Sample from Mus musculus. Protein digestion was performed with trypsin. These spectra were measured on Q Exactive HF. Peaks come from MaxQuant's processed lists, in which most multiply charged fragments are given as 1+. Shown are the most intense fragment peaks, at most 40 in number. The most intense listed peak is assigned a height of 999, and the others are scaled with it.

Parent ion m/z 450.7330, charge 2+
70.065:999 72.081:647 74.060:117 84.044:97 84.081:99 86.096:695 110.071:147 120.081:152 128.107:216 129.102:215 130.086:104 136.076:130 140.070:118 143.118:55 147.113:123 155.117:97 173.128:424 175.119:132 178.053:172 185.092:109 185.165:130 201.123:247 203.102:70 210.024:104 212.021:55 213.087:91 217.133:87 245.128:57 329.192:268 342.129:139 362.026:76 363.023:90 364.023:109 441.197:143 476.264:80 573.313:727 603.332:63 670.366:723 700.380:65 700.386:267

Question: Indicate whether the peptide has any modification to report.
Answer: No modification to report.

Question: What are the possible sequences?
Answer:
* ETPPFPGR (confidence 0.99)

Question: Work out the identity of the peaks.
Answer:
m/z 175.119: y1 +R
m/z 329.192: y3 +PG
m/z 476.264: y4 +F
m/z 573.313: y5 +P
m/z 670.366: y6 +P
m/z 213.087: b2-H2O
m/z 203.102: a2
m/z 70.065: imm(P)
m/z 74.060: imm(T)
m/z 84.044: imm(E-H2O)
m/z 120.081: imm(F)

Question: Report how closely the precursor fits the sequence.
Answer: Computed m/z 450.7323, giving +1.5 ppm error.